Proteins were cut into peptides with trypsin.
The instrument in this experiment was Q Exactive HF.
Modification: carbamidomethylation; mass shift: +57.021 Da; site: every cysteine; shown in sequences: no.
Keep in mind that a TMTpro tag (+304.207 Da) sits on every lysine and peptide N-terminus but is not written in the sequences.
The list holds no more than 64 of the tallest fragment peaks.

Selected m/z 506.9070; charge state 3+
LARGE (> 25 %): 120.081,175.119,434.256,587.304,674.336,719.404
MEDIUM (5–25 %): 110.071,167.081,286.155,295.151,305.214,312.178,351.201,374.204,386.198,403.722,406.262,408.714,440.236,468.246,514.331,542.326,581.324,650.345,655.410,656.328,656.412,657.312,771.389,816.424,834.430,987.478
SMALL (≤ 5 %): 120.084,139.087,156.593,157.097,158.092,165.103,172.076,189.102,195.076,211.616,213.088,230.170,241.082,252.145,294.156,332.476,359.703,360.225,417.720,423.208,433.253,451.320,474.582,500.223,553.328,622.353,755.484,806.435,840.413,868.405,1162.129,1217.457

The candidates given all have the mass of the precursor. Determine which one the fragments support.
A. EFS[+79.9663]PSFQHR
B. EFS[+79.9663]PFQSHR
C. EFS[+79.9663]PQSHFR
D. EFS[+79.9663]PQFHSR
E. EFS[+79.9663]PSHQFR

A. How many b and y ions does each candidate match? 11 for A, 8 for B, 6 for C, 6 for D and 8 for E.

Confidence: 0.99
Identified fragments:
  110.071 imm H
  120.081 imm F
  156.593 y2++
  158.092 y1-NH3
  175.119 y1
  294.156 y4++
  295.151 y2-NH3
  305.214 whole tag
  312.178 y2
  386.198 y6++
  406.262 a1
  423.208 y3-NH3
  434.256 b1
  440.236 y3
  500.223 int. SFQH
  553.328 a2
  581.324 b2
  587.304 y4
  650.345 b3-H3PO4
  656.328 y5-H2O
  657.312 y5-NH3
  674.336 y5
  771.389 y6
  834.430 b5-H3PO4
  840.413 y7-H3PO4
  987.478 y8-H3PO4